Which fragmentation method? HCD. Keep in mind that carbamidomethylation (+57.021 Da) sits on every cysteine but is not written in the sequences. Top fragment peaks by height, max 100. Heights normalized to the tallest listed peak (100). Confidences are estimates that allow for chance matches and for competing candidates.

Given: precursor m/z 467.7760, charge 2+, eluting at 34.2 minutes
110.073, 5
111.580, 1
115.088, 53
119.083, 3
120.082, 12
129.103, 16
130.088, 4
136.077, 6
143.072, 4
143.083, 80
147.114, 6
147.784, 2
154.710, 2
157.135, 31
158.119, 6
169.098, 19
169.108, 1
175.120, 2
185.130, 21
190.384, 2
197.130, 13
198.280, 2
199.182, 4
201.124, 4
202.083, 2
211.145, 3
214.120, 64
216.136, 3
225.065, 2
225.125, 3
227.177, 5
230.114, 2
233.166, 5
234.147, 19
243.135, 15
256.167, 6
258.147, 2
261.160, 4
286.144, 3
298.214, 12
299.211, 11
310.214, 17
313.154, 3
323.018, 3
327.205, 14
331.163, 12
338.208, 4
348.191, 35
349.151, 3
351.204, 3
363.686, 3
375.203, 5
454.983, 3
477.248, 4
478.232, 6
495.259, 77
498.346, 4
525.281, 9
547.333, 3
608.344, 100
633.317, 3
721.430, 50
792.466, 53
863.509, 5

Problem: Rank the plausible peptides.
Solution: AAALLFNSK 0.99

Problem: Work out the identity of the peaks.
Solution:
147.114,y1
234.147,y2
348.191,y3
495.259,y4
608.344,y5
721.430,y6
792.466,y7
863.509,y8
143.083,b2
214.120,b3
327.205,b4
129.103,y1-H2O
130.088,y1-NH3
216.136,y2-H2O
331.163,y3-NH3
477.248,y4-H2O
478.232,y4-NH3
115.088,a2
299.211,a4
157.135,internal-AL-CO
185.130,internal-AL
199.182,internal-LL-CO
202.083,internal-NS
227.177,internal-LL
233.166,internal-LF-CO
256.167,internal-AAL
261.160,internal-LF
298.214,internal-ALL
349.151,internal-FNS
375.203,internal-LFN
120.082,immonium F

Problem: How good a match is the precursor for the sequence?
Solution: The theoretical m/z is 467.7715, which gives an error of +9.7 ppm.